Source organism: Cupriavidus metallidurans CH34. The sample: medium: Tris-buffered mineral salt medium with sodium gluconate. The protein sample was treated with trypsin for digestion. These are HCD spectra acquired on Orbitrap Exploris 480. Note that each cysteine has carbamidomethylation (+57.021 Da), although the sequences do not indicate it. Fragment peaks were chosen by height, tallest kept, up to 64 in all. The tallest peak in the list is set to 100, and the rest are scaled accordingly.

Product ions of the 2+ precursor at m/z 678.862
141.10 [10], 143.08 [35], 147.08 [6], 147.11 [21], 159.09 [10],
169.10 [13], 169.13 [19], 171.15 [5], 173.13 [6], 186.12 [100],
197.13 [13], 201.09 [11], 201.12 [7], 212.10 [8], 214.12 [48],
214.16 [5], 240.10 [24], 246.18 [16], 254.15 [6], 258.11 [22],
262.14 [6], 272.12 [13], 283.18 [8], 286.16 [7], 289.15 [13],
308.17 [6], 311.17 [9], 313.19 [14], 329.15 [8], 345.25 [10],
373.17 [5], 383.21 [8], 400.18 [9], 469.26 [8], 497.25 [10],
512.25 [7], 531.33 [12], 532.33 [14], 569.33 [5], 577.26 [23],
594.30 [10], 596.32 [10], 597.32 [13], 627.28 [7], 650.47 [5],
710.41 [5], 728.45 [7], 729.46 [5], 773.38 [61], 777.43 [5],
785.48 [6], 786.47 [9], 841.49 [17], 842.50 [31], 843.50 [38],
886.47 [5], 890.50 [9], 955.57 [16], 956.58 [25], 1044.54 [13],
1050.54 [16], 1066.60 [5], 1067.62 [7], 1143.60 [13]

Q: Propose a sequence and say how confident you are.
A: NVVGTIPVWEDK
ID confidence: 0.99

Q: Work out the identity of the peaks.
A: y1 at 147.11, Imm-W at 159.09, a2 at 186.12, b2 at 214.12, y2 at 262.14, b3 at 313.19, y3-H2O at 373.17, int. PVW at 383.21, int. PVWE at 512.25, y4 at 577.26, int. PVWED at 627.28, y6 at 773.38, y7 at 886.47, y9 at 1044.54, y10 at 1143.60
Probable co-eluting peptide: AAEQLGGPVWVVK (2+, m/z 677.38): b2 at 143.08, y2 at 246.18, b3 at 272.12, y3 at 345.25, b4 at 400.18, y4 at 531.33, y8 at 841.49